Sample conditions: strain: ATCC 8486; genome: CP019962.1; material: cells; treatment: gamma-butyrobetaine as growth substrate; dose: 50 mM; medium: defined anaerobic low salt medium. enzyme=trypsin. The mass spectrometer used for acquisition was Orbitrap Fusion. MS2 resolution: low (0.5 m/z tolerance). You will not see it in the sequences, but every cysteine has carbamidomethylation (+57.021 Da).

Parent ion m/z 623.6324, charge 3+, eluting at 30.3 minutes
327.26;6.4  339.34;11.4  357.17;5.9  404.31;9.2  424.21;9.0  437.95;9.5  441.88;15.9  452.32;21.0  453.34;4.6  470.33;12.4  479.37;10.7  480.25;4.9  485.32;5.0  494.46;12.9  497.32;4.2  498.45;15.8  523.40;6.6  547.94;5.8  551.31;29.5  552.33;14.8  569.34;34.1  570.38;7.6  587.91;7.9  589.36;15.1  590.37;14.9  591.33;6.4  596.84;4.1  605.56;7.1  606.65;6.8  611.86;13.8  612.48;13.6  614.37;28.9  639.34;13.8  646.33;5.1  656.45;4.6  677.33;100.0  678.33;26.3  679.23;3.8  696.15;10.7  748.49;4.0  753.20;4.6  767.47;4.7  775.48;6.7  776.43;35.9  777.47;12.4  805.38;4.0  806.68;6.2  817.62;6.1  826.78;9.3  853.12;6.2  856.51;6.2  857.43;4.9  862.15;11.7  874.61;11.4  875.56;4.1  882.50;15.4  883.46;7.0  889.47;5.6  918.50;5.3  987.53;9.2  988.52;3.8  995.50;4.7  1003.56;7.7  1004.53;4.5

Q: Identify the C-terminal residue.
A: Lysine, written K.

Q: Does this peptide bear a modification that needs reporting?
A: No, nothing to report.

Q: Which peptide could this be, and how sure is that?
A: VGTPYQEVIDQCGGFAK
Match confidence: 99%

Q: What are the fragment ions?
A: y8 2+ = 441.88; y9 2+ = 498.45; y8 = 882.50; y6 = 639.34; y11 2+ = 612.48; b9 2+ = 494.46; b16 2+ = 862.15; b8 = 874.61; b12 2+ = 696.15; y5 = 479.37; b8 2+ = 437.95; b15 2+ = 826.78; y4-H2O = 404.31; b9 = 987.53; y8 isotope = 883.46; b7 = 775.48; y14 2+ = 806.68; y10 2+ = 547.94; b6 = 646.33; y9 = 995.50; y7 = 767.47; b8 isotope = 875.56; b9 isotope = 988.52

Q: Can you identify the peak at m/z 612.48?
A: The ion observed at m/z 612.48 is y11 2+. It represents the last 11 residues (EVIDQCGGFAK), charge 2+.

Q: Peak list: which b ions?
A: b6, b7, b8, b9, b12, b15 and b16.

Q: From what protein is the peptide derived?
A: Ion-translocating oxidoreductase complex subunit C (rnfC, A0AAC9QXY9), residues 309 to 325.